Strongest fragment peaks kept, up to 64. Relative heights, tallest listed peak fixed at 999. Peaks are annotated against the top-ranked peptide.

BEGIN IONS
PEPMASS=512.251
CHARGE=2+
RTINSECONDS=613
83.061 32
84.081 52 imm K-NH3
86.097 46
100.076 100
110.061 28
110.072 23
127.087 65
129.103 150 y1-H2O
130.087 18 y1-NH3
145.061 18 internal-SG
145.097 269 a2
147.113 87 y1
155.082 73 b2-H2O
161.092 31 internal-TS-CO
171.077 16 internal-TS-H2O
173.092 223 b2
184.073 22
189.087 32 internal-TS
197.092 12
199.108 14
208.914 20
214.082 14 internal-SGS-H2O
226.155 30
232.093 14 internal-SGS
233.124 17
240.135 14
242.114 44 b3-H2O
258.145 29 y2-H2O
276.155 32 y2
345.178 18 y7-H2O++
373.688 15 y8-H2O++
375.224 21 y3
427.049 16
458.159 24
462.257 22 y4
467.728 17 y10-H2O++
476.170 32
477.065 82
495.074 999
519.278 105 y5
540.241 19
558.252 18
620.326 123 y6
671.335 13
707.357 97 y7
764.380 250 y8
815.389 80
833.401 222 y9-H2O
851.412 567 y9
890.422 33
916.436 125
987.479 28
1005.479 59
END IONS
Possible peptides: {"ATSGSTGSVEK": 0.99}
Modified residues: none
Elemental formula: C40H70N12O19
Calculated mass: 1022.4880 Da
Explained intensity: 57%
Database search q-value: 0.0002
Protein: Histone-lysine N-methyltransferase NSD3 (NSD3, Q9BZ95)
Protein positions: 564-574
Order not fixed by the main ion series: A1-T2

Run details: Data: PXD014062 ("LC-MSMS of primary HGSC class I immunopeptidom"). The sample was sourced from Homo sapiens. Tumor homogenized in CHAPS lysis buffer; MHC class I peptides immunoprecipitated with W6/32 antibody beads, dried; nano-LC C18 56-min gradient on Q Exactive HF, data-dependent top-20 MS/MS. Experimental condition: material: ovarian tumor tissue; clinical group: high-grade serous ovarian carcinoma; extract: MHC class I immunoprecipitated peptides (W6/32). Peptides analyzed as is, no protease digest. For these measurements the instrument was Q Exactive HF.